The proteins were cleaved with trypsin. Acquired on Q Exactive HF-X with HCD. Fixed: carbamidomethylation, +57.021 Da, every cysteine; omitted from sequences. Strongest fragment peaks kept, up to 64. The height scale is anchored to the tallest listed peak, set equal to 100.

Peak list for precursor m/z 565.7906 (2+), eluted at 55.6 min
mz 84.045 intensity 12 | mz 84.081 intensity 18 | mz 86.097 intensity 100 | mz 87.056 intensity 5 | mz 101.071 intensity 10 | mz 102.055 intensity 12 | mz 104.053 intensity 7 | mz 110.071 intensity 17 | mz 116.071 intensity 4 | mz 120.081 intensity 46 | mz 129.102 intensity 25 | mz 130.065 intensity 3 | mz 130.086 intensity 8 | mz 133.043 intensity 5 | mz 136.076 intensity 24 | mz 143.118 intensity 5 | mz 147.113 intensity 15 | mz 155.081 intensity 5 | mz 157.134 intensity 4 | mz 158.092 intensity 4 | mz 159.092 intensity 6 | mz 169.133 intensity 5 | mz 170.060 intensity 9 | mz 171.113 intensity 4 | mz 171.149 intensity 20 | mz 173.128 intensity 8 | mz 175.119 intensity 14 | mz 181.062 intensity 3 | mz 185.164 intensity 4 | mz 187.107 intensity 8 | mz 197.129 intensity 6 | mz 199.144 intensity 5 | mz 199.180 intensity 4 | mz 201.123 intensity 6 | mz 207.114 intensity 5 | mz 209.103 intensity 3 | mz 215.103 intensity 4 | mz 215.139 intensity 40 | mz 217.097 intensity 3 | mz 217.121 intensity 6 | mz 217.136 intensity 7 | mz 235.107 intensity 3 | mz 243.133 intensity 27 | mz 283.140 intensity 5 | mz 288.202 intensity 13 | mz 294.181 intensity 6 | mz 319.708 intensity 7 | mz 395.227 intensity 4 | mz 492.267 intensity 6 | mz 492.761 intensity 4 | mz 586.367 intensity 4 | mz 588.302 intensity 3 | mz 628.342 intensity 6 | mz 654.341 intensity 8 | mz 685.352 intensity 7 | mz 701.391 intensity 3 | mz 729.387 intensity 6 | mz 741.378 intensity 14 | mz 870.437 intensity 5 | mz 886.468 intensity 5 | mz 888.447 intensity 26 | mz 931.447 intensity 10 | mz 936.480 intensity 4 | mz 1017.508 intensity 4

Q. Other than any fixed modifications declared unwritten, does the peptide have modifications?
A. None.

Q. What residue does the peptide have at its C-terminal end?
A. K = lysine.

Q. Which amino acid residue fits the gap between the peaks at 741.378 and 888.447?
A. Here the gap is 147.069, a match for phenylalanine (F) with its residue mass of 147.068.

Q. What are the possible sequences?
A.
#1 LEFSSTATFK, probability 99%

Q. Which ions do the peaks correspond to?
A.
L/I immonium: 86.097
F immonium: 120.081
a2: 215.139
b2: 243.133
y8: 888.447
y1-H2O: 129.102
K-NH3 immonium: 84.081
y1: 147.113
y7: 741.378
E-H2O immonium: 84.045
E immonium: 102.055
y1-NH3: 130.086
y6: 654.341
y2: 294.181
internal-FS-CO: 207.114
y8-H2O: 870.437
y3: 395.227
internal-FS: 235.107
internal-FS-H2O: 217.097

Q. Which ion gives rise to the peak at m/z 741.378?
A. The peak at m/z 741.378 is the ion y7, which here means the last 7 residues (SSTATFK), charge 1+.